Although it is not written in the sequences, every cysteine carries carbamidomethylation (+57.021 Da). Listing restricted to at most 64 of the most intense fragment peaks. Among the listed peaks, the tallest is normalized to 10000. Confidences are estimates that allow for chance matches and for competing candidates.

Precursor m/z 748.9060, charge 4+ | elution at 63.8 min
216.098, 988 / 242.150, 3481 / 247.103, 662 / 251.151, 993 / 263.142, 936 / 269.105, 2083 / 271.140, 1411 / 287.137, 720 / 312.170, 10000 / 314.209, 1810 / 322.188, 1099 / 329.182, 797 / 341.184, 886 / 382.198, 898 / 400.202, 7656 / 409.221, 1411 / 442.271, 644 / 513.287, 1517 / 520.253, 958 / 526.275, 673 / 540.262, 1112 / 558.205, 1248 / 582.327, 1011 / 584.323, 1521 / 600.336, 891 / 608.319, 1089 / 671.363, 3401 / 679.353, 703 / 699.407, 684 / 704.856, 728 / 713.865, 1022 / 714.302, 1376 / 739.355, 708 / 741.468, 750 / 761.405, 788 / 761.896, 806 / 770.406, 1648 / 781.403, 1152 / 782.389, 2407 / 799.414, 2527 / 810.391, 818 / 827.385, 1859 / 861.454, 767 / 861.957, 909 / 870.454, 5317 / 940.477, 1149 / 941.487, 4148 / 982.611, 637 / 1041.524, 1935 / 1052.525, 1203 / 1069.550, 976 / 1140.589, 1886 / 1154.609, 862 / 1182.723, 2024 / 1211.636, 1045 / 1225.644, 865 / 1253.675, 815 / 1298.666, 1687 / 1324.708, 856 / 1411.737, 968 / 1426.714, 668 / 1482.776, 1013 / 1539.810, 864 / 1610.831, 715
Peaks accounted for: [(263.142, "y2"), (400.202, "y3"), (513.287, "y4"), (584.323, "y5"), (671.363, "y6"), (799.414, "y7"), (870.454, "y8"), (941.487, "y9"), (1069.550, "y10"), (1140.589, "y11"), (1253.675, "y12"), (314.209, "b3"), (442.271, "b4"), (600.336, "b6"), (699.407, "b7"), (1182.723, "b11"), (781.403, "y7-H2O"), (782.389, "y7-NH3"), (1052.525, "y10-NH3"), (526.275, "y10-H2O^2"), (582.327, "b6-H2O"), (861.454, "b16-H2O^2"), (861.957, "b16-NH3^2"), (216.098, "internal QS"), (242.150, "internal IQ"), (251.151, "internal IH"), (269.105, "internal HM"), (271.140, "internal AQA"), (287.137, "internal QSA"), (322.188, "internal AIH"), (329.182, "internal IQS"), (409.221, "internal SAIH"), (558.205, "internal PEDSE")]
What it could be:
- SIIQSAVTLLRPEDSELAQAAQSAIHML	confident, 99%
PTMs: none | Chemical formula: C129H218N36O43S | Explained intensity: 60% | Backbone bonds with an ion: 16 of 27 | Source protein: Vitellogenin A (VgA, A0A1L5LBJ0) | Location: 234-261 | Neutral mass: 2991.595 Da

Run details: Sample details: material: dried whole insect powder. The enzyme used for digestion was trypsin. Tandem mass spectra were obtained on Q Exactive HF.